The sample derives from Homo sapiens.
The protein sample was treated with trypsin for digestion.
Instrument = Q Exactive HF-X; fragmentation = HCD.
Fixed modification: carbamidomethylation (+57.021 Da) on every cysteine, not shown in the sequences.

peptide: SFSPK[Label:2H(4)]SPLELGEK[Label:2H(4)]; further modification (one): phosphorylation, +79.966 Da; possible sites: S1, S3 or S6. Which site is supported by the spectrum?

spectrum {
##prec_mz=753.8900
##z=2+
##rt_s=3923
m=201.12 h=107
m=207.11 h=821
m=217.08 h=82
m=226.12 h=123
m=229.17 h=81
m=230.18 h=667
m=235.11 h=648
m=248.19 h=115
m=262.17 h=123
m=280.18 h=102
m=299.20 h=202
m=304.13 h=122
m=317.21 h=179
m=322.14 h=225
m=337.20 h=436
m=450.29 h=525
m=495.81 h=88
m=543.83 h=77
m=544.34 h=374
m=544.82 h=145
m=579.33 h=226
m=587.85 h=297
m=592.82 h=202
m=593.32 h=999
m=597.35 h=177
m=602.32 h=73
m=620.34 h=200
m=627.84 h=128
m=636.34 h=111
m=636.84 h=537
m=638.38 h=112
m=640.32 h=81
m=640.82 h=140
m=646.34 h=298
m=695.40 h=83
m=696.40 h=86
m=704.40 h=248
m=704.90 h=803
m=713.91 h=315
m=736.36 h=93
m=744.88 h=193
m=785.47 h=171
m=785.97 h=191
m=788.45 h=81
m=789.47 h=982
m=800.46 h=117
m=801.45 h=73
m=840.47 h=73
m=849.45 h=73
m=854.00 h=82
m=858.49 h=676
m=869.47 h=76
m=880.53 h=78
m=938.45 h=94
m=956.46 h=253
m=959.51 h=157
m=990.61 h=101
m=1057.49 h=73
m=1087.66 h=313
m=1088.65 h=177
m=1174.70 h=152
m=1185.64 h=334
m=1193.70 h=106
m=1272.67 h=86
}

Take y(10)^2 at 593.32, y(8) at 956.46 and y(10) at 1185.64: this evidence fits S6 and not S3. What is seen for b(2) at 235.11, y(10)^2 at 593.32 and y(11)^2 at 636.84 fits S6 and does not fit S1. The site of modification is S6; the peptide is SFSPK[Label:2H(4)]S[Phospho]PLELGEK[Label:2H(4)].

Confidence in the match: high
Fragment annotation:
y(10)^2 593.32
y(7) 789.47
a(2) 207.11
p-98^2 704.90
y(8)-98 858.49
internal-PK[Label:2H(4)] 230.18
b(2) 235.11
y(11)^2 636.84
y(4) 450.29
y(3) 337.20
y(10)-98^2 544.34
y(10) 1185.64
y(10)-98 1087.66
y(11)-98^2 587.85
y(8) 956.46
y(5) 579.33
b(3) 322.14
internal-SPK[Label:2H(4)]-18 299.20
b(6)-98 620.34
p-18^2 744.88
internal-SPK[Label:2H(4)] 317.21
b(9)-98 959.51
y(11)-98 1174.70
y(11)-18^2 627.84
y(2)-18 262.17
b(3)-18 304.13
y(2) 280.18
y(9)-98 990.61
y(8)-18 938.45
y(9)-98^2 495.81
y(11) 1272.67
b(9) 1057.49